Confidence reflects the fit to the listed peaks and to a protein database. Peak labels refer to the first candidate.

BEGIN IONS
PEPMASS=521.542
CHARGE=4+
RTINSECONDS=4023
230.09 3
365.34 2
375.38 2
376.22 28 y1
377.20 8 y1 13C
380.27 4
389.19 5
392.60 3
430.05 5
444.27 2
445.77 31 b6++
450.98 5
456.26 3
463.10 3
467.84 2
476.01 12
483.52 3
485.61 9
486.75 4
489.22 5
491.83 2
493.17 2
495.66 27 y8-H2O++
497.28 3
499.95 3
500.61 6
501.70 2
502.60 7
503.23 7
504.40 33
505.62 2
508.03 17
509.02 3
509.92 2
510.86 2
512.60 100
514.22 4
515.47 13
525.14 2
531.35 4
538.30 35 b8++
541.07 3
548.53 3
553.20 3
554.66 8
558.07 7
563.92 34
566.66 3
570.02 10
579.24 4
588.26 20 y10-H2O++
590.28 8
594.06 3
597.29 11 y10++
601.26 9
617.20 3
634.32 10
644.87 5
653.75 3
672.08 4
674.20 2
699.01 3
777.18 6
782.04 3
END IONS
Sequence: (+229.16)-VYATILNAGTNTDGSK(+229.16)
How sure: highly likely
Close rivals: -
Modified residues: a TMT 6/10/11-plex tag on the N-terminus and a TMT 6/10/11-plex tag on K16; Molecular formula: C85[13C]8H153N21[15N]2O30; Bond coverage: 3 of 15; Source protein: Fatty acid synthase (Fasn, P19096); Position in protein: 242-257; Measured neutral mass: 2082.139 Da; Order not shown by the fragments: V1-L6, N7-A8, G9-S15

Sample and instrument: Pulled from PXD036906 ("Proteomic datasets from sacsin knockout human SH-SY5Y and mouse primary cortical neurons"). In terms of species, the sample is from Mus musculus. The enzyme used for digestion was trypsin. Fragmentation: CID. Fragments were measured at unit resolution, so match them within 0.5 m/z.